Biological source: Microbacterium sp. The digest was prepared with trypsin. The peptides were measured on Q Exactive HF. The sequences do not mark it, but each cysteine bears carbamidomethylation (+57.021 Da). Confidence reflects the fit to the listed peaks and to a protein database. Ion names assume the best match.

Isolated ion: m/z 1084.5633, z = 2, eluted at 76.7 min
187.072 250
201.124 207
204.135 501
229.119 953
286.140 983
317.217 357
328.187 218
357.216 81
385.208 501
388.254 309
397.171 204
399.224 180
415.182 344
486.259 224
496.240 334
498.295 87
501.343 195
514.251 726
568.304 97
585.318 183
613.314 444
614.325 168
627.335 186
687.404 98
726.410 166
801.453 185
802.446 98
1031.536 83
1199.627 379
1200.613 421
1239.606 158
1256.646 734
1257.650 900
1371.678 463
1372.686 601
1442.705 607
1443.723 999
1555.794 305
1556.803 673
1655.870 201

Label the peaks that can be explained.
204.135  y2 +GK
317.217  y3 +L
388.254  y4 +A
501.343  y5 +L
687.404  y7 +GE
801.453  y8 +N
1031.536  y10 +TE
1199.627  y12 +PA
1256.646  y13 +G
1371.678  y14 +D
1442.705  y15 +A
1555.794  y16 +I
229.119  b2 +VE
328.187  b3 +V
385.208  b4 +G
514.251  b5 +E
613.314  b6 +V
726.410  b7 +I
1239.606  y13-17
496.240  b5-18
201.124  a2
357.216  a4
486.259  a5
187.072  int(GE)
286.140  int(EVG)
399.224  int(GEVI)
415.182  int(EVGE)
1257.650  y13 M+1
1372.686  y14 M+1

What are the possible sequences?
  VEVGEVIADGPATENGELALGK (99%)

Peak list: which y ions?
y2, y3, y4, y5, y7, y8, y10, y12, y13, y14, y15 and y16.

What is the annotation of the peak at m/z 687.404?
The signal at m/z 687.404 is annotated y7: the last 7 residues (GELALGK), charge 1+.

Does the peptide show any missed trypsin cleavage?
There are none.

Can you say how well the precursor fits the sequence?
The error is +5.2 ppm, given a calculated m/z of 1084.5577.